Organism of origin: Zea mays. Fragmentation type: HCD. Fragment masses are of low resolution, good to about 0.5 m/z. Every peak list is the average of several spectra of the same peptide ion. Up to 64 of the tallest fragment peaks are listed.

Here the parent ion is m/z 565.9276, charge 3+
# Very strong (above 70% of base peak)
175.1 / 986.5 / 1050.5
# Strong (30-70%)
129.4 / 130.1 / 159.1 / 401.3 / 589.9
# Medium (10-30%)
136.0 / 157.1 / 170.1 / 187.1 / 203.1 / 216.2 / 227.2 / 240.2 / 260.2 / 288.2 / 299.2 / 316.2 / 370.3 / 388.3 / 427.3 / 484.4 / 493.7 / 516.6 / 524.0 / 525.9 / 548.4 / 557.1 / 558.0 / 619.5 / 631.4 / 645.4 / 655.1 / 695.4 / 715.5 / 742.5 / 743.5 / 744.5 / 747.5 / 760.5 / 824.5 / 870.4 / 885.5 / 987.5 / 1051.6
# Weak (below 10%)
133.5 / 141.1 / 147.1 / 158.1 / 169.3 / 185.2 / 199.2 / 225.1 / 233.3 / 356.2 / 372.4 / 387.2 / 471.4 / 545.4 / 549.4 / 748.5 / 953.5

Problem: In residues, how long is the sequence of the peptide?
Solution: Residue count: 13.

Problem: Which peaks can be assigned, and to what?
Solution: y1 = 175.1, y3 = 401.3, y4 = 548.4, y5 = 695.4, y6 = 824.5, y7 = 953.5, y8 = 1050.5, y8²⁺ = 525.9, y9²⁺ = 589.9, y11²⁺ = 747.5, b2 = 203.1, b6 = 743.5, b6²⁺ = 372.4, y1-H2O = 157.1, immonium W = 159.1, y4 isotope = 549.4, y8 isotope = 1051.6

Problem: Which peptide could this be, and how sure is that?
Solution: TTWEKPEEFM(+15.99)PER
Reliability: 99%
Other candidates: none

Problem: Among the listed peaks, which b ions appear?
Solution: b2 and b6.

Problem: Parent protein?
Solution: Indolin-2-one monooxygenase (CYP71C2, Q43255), residues 439 to 451.

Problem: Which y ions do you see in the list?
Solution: y1, y3, y4, y5, y6, y7, y8, y9 and y11.

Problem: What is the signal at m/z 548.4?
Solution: Identity of m/z 548.4: y4 - the last 4 residues (MPER), charge 1+.